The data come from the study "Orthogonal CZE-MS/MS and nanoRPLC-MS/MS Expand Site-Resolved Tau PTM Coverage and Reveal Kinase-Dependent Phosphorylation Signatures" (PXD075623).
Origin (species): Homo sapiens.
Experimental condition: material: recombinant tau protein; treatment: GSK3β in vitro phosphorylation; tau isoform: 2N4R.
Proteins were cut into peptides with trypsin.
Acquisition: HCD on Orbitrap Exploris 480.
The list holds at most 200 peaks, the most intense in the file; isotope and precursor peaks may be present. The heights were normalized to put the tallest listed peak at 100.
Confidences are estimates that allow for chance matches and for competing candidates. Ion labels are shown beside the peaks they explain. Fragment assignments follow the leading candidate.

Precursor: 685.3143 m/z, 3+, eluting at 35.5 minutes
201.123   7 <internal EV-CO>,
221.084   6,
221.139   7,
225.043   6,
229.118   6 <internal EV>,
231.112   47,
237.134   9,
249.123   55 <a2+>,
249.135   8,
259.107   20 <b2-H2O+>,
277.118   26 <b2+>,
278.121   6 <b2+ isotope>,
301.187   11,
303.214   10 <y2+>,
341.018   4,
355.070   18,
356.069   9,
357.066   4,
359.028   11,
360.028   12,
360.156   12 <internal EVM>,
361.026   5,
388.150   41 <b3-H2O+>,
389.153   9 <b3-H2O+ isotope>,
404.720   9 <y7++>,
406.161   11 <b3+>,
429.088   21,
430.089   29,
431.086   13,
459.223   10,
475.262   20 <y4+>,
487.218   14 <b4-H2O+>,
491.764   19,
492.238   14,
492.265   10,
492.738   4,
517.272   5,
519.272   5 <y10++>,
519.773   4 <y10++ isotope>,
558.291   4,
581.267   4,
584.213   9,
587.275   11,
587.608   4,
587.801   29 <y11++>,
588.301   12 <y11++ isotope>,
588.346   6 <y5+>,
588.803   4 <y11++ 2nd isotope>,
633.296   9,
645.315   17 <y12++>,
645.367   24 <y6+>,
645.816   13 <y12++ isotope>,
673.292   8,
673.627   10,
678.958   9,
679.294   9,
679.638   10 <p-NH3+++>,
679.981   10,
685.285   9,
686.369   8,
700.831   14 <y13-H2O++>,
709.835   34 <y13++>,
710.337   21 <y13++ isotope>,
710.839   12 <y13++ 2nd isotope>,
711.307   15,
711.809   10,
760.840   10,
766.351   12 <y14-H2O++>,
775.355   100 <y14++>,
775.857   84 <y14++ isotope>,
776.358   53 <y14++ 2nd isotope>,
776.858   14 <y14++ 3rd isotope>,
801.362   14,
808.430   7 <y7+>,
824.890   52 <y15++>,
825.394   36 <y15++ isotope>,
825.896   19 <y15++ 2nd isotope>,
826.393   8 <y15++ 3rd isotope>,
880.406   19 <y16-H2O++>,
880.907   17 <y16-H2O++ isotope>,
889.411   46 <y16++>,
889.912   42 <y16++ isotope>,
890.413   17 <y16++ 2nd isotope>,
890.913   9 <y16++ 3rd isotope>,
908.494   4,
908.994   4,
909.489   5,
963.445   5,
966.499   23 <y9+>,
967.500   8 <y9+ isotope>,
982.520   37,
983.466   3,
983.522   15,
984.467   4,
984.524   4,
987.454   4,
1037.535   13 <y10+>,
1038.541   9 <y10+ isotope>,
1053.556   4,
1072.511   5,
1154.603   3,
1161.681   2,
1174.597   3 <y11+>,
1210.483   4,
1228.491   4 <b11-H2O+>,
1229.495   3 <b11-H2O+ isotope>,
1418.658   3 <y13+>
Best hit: EFEVMEDHAGTYGLGDRK
Match confidence: 0.99
Formula: C88H132N24O31S
Error: -0.0 ppm
Bonds covered: 13 of 17
Cleavage: one end was not made by the enzyme